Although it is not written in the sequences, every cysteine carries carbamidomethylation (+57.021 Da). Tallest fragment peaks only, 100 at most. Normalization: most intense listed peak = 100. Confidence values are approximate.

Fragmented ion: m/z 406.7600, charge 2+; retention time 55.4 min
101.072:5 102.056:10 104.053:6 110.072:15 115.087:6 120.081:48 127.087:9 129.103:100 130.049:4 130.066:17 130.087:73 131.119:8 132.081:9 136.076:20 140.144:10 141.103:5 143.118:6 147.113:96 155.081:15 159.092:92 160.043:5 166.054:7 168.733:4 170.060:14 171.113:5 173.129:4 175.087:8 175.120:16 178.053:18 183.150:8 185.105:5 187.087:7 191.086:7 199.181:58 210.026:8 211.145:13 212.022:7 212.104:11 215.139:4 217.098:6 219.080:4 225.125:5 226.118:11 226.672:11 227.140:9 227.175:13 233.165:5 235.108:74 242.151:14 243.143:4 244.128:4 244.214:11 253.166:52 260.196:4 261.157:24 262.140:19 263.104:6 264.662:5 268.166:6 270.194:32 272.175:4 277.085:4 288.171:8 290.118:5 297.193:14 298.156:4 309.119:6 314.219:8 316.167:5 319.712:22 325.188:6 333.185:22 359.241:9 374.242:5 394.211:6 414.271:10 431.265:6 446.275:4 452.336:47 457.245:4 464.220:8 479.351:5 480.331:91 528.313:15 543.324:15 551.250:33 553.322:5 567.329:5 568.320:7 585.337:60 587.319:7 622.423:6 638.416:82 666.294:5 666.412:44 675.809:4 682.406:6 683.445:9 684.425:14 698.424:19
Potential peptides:
1) ILGPGLNK via the M+1 peak (prob. 0.90)
2) KRNPGLK (prob. 0.05)
More than one peptide fits the precursor and some of the fragments.
Residues whose order the peaks leave open: none
Matched peaks for the leading candidate: y1-H2O = 129.103; y1-NH3 = 130.087; y1 = 147.113; a2 = 199.181; internal GPG = 212.104; b2 = 227.175; y2-NH3 = 244.128; y2 = 261.157; y5++ = 264.662; internal LGP = 268.166; internal LGPG = 325.188; y3 = 374.242; y4 = 431.265; y5 = 528.313; y6 = 585.337; y7 = 698.424

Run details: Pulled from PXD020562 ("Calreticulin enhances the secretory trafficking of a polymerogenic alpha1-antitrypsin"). Source species: Homo sapiens. Sample conditions: strain: Huh7.5; material: hepatoma cells; treatment: transfected with eYFP-ATZ; extract: GFP-Trap pull-down of eYFP-ATZ. The sample was digested using trypsin. For these spectra the fragmentation method was HCD.